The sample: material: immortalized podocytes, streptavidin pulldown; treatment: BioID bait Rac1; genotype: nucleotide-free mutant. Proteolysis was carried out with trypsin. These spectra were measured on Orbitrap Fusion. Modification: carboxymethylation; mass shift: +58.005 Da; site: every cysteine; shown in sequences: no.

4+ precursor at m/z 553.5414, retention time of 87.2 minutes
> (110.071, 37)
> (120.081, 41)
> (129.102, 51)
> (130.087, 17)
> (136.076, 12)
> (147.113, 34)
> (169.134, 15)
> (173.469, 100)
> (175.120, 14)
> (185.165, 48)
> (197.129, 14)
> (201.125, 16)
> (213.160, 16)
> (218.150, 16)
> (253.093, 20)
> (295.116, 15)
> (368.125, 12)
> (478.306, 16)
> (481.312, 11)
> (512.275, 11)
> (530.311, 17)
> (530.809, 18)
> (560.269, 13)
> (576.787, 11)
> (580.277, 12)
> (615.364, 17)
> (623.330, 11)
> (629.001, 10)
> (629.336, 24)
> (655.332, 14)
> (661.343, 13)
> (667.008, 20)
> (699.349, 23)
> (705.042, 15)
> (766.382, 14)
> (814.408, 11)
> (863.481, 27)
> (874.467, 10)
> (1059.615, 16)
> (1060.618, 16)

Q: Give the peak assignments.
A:
147.11 y1
218.15 y2
478.31 y4
615.36 y5
863.48 y7
1059.62 y9
530.31 y9²⁺
667.01 y17³⁺
213.16 b2
580.28 b5
766.38 b7
576.79 b10²⁺
129.10 y1-H2O
130.09 y1-NH3
201.13 y2-NH3
661.34 b6-H2O
185.17 a2
169.13 int(PV-CO)
197.13 int(PV)
253.09 int(DH)
368.13 int(DHD)
110.07 immonium H
120.08 immonium F
530.81 y9²⁺ M+1
1060.62 y9 M+1

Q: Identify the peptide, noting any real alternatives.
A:
1) VLDHDVSKEEPVTFHFLAK: 0.99

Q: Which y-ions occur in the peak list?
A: y1, y2, y4, y5, y7, y9 and y17.